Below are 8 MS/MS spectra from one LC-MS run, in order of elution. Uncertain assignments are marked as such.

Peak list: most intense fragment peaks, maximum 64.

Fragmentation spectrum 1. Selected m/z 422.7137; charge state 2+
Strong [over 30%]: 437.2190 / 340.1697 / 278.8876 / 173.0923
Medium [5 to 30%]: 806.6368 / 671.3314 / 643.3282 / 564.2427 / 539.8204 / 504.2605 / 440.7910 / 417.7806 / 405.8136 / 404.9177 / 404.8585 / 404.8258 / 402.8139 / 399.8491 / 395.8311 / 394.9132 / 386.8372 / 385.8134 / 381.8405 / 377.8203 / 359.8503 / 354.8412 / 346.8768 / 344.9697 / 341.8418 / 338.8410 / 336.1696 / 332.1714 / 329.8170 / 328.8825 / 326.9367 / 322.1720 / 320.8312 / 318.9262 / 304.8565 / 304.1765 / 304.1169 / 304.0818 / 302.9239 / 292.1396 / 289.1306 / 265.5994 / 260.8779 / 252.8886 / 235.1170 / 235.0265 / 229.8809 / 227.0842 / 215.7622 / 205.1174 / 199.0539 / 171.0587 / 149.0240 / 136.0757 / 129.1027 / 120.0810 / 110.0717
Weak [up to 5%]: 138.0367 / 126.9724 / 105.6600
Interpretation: unknown

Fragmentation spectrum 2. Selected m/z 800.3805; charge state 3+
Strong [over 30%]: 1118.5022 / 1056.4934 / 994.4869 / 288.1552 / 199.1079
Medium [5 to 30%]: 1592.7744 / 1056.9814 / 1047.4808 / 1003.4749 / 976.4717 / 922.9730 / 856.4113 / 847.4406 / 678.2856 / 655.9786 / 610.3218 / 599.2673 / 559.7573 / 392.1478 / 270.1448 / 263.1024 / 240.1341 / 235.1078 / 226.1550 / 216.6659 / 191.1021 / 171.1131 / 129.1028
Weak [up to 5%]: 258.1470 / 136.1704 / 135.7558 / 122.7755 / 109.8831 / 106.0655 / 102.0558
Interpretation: DFEKPKEEDPPKAESPGTEPTA (0.90)
PTMs: none
Annotation: 1118.50 [b9], 288.16 [y3], 1056.49 [b19 2+], 199.11 [internal-PT], 1047.48 [b19-H2O 2+], 191.10 [y2], 235.11 [a2], 1003.47 [b8], 171.11 [internal-PT-CO], 263.10 [b2], 270.14 [y3-H2O], 240.13 [internal-EK-H2O], 599.27 [b10-H2O 2+], 610.32 [internal-PPKAES], 392.15 [b3], 226.16 [internal-KP], 856.41 [b7-H2O], 559.76 [b9 2+], 258.15 [internal-EK], 102.06 [imm E]

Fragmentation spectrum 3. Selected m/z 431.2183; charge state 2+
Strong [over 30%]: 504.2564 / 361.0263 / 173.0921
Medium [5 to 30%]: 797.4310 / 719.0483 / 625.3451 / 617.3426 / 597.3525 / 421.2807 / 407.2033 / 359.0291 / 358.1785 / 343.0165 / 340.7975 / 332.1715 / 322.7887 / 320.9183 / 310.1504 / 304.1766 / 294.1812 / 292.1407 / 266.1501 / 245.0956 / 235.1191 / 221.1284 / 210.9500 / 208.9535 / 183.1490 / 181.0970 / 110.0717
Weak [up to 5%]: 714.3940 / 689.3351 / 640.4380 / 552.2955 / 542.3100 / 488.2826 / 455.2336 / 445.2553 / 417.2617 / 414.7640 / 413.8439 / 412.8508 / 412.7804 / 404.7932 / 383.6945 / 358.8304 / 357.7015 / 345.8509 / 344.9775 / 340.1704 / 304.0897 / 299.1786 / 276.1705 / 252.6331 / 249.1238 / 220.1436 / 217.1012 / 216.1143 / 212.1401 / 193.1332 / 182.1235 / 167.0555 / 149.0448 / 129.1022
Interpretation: M(+15.99)PLPPHPG (0.99)
PTMs: oxidation on M1
Annotation: 504.26 [y5], 173.09 [y2], 625.35 [b6-CH4SO], 294.18 [b3-CH4SO], 110.07 [imm H], 358.18 [b3], 235.12 [internal-PH], 245.10 [b2], 310.15 [y3], 181.10 [b2-CH4SO], 332.17 [internal-PPH], 292.14 [y3-H2O], 617.34 [y6], 407.20 [y4], 217.10 [a2], 445.26 [internal-LPPH], 542.31 [internal-PLPPH], 252.63 [y5 2+], 714.39 [y7], 455.23 [b4], 340.17 [b3-H2O], 357.70 [y7 2+], 689.34 [b6]

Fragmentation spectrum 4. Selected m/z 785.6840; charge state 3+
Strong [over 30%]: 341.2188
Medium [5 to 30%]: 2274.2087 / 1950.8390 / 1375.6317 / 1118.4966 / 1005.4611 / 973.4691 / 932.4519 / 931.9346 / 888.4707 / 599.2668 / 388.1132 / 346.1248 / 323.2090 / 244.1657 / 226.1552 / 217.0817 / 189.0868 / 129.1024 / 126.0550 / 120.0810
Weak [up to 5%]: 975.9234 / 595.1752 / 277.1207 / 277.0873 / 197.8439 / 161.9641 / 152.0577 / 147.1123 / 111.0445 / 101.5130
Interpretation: SEEM(+15.99)FEQDFEKPKEEDPPK (0.90)
PTMs: oxidation on M4
Annotation: 341.22 [y3], 217.08 [b2], 244.17 [y2], 189.09 [a2], 599.27 [internal-PKEED], 129.10 [y1-H2O], 346.12 [b3], 931.93 [y15 2+], 1005.46 [y16 2+], 323.21 [y3-H2O], 226.16 [y2-H2O], 120.08 [imm F], 147.11 [y1], 277.09 [internal-EM(+15.99)], 277.12 [internal-FE]

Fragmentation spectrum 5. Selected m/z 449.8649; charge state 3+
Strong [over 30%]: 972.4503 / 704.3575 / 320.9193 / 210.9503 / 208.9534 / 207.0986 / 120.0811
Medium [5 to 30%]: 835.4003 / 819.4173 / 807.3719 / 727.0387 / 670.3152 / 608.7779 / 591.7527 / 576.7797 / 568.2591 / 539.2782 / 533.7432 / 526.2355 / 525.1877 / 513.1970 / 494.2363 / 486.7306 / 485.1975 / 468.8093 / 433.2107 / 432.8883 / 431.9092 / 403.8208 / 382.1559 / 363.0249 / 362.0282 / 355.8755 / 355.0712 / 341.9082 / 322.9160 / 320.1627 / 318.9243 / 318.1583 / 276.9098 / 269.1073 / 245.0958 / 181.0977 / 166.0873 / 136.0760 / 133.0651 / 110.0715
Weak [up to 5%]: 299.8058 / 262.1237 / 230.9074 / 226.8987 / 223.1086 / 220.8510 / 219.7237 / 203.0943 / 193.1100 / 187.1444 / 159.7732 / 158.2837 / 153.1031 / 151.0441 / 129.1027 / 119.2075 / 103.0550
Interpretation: MPM(+15.99)HMPRMPGF (0.60); M(+15.99)PMHMPRMPGF (0.40)
The peaks do not settle the modification site.
Annotation, assuming the first: 704.36 [y6], 120.08 [imm F], 972.45 [y8], 835.40 [y7], 110.07 [imm H], 513.20 [b4], 608.78 [y10 2+], 166.09 [y1], 486.73 [y8 2+], 539.28 [internal-PRMPG], 320.16 [y3], 591.75 [b10 2+], 382.16 [internal-PM(+15.99)H], 576.78 [y10-CH4SO 2+], 223.11 [y2]

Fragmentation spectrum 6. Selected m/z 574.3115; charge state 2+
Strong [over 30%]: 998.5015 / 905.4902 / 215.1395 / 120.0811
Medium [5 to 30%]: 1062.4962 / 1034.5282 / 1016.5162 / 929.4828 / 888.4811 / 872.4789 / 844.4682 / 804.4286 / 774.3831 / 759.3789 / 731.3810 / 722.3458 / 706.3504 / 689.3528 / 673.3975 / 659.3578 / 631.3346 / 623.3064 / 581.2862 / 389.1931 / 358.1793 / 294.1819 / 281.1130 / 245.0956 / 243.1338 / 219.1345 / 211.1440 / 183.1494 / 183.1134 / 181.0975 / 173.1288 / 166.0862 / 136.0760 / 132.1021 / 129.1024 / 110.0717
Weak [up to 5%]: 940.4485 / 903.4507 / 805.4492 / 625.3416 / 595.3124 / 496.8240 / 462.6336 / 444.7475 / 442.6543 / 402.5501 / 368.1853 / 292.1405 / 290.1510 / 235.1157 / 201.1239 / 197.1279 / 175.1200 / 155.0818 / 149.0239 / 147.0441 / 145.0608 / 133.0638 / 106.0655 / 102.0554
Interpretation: LETMRQLGSL (0.99)
PTMs: none
Annotation: 905.49 [y8], 998.50 [b9-H2O], 215.14 [a2], 1016.52 [b9], 1034.53 [y9], 243.13 [b2], 929.48 [b8], 872.48 [b7], 132.10 [y1], 219.13 [y2], 759.38 [b6], 844.47 [a7], 804.43 [y7], 389.19 [internal-TMR], 673.40 [y6], 631.33 [b5], 731.38 [a6], 201.12 [y2-H2O], 102.06 [imm E], 145.06 [internal-GS]

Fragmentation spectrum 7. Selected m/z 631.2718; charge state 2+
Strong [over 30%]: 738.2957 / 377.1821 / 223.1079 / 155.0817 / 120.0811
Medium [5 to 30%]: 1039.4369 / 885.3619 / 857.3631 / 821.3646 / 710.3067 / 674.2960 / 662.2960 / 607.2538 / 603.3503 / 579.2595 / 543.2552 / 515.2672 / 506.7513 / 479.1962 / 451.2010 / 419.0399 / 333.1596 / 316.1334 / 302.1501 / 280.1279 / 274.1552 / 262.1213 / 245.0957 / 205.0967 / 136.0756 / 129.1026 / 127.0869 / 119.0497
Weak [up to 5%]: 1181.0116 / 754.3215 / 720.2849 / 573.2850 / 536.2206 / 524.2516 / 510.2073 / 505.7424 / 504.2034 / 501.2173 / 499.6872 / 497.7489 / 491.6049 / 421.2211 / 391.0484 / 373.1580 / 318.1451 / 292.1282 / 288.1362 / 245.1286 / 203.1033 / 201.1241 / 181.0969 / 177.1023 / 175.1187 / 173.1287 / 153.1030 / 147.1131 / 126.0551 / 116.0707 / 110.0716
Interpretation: PM(+15.99)AYGAMFPGFG (0.99)
PTMs: oxidation on M2
Annotation: 120.08 [imm F], 377.18 [y4], 155.08 [internal-PG], 223.11 [y2], 738.30 [b7], 607.25 [b6], 302.15 [internal-FPG], 316.13 [b3], 245.10 [b2], 885.36 [b8], 205.10 [y2-H2O], 136.08 [imm Y], 674.30 [b7-CH4SO], 280.13 [y3], 479.20 [b4], 543.26 [b6-CH4SO], 821.36 [b8-CH4SO], 451.20 [a4], 1039.44 [b10], 127.09 [internal-PG-CO], 857.36 [a8], 579.26 [a6], 262.12 [y3-H2O], 536.22 [b5], 245.13 [internal-FP], 181.10 [b2-CH4SO], 292.13 [internal-AYG], 524.25 [y5], 720.28 [b7-H2O], 288.14 [a3]

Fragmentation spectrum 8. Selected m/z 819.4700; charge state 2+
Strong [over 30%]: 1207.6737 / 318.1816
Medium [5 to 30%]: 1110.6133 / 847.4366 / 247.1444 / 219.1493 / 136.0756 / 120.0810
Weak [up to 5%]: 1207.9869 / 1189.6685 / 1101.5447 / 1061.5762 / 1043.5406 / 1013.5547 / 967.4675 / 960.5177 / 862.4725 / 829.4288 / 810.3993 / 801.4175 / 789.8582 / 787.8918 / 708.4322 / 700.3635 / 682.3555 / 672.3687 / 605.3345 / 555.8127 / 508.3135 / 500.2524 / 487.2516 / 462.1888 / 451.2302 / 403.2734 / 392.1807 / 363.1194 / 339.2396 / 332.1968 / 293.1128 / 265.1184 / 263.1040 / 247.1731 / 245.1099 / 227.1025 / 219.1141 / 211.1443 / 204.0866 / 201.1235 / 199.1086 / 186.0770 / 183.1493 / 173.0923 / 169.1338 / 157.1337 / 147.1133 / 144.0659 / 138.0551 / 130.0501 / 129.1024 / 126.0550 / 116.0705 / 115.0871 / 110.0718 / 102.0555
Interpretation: VFAIPPSFASIFLTK (0.98)
PTMs: none
Annotation: 1207.67 [y11], 318.18 [b3], 247.14 [b2], 120.08 [imm F], 1110.61 [y10], 219.15 [a2], 129.10 [y1-H2O], 555.81 [y10 2+], 1013.55 [y9], 1189.67 [y11-H2O], 500.25 [internal-PPSFA], 147.11 [y1], 211.14 [internal-IP], 183.15 [internal-IP-CO], 332.20 [internal-FAI], 201.12 [internal-SI], 708.43 [y6], 508.31 [y4], 219.11 [internal-FA]

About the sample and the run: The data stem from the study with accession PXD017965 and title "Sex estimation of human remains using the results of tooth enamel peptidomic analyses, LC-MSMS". Sample from Homo sapiens. The sample: material: tooth enamel (archaeological remains). Peptides analyzed as is, no protease digest. Measured on Q Exactive.